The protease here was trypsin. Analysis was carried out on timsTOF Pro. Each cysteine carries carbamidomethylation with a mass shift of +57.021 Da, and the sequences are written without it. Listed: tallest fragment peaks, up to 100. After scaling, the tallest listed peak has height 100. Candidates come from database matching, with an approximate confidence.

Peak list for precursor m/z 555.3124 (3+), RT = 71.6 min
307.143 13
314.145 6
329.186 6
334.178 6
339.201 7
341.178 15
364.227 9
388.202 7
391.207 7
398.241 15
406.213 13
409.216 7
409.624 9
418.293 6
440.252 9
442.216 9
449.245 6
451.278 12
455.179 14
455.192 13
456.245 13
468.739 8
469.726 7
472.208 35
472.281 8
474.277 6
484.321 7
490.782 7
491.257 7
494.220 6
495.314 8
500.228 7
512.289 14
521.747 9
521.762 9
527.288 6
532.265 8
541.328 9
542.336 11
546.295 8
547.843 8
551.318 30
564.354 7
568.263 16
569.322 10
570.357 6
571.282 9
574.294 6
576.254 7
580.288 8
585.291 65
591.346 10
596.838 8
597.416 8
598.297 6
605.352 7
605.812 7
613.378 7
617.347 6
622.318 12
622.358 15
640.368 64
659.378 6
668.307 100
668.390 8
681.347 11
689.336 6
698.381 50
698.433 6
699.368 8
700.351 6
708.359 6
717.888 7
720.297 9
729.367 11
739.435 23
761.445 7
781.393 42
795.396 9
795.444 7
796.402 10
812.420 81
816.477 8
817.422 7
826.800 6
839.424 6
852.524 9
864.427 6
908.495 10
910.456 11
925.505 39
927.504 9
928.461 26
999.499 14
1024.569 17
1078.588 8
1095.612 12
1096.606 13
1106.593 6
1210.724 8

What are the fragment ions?
472.21 y3 +HCR, 585.29 y4 +I, 698.38 y5 +L, 812.42 y6 +N, 925.51 y7 +I, 1024.57 y8 +V, 1095.61 y9 +A, 456.25 b5, 569.32 b6 +I, 640.37 b7 +A, 739.44 b8 +V, 852.52 b9 +I, 455.18 y3-NH3, 568.26 y4-NH3, 681.35 y5-NH3, 341.18 y5-NH3^2, 795.40 y6-NH3, 1078.59 y9-NH3, 551.32 b6-H2O, 622.36 b7-H2O, 398.24 int(AVIN), 1096.61 y9 13C

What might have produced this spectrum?
1. PGLTSIAVINLIHCR, probability 0.99

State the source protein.
Integrin beta (EDS130_LOCUS31737, A0A815F9G5, Adineta ricciae), residues 863 to 877 (shared; other genes: 9).

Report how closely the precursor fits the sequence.
m/z (calc) = 555.3153; error = -5.1 ppm.

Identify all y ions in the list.
y3, y4, y5, y6, y7, y8 and y9.

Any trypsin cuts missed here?
It has none.